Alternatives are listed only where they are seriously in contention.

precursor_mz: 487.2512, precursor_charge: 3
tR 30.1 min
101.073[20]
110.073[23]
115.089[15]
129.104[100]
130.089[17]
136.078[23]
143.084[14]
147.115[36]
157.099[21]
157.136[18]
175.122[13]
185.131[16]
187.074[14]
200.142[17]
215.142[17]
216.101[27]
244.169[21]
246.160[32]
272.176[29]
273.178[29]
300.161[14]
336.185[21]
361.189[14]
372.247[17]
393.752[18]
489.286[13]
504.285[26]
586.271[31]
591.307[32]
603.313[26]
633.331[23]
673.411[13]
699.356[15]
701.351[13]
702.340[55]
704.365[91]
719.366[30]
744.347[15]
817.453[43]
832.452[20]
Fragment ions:
y1	147.115
y5	504.285
y6	633.331
b5	586.271
b6	699.356
y1-H2O	129.104
y1-NH3	130.089
int(DAL)	300.161
Q immonium	101.073
H immonium	110.073
Y immonium	136.078
Peptide matches:
1. YVHDALQEGSNVK (90%)
PTMs: none; Calculated mass: 1458.7103 Da; Error: +14.7 ppm; Share of listed intensity explained: 32%; Bond coverage: 5 of 12; Measured neutral mass: 1458.732 Da; Order not fixed by the main ion series: Y1-A5, G9-V12

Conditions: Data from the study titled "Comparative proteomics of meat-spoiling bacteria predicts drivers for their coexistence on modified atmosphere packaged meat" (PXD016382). Sample details: material: bacterial cells; medium: meat simulation medium; time: exponential growth phase. Digest: trypsin. The instrument was Q Exactive HF-X, and the fragmentation method was HCD.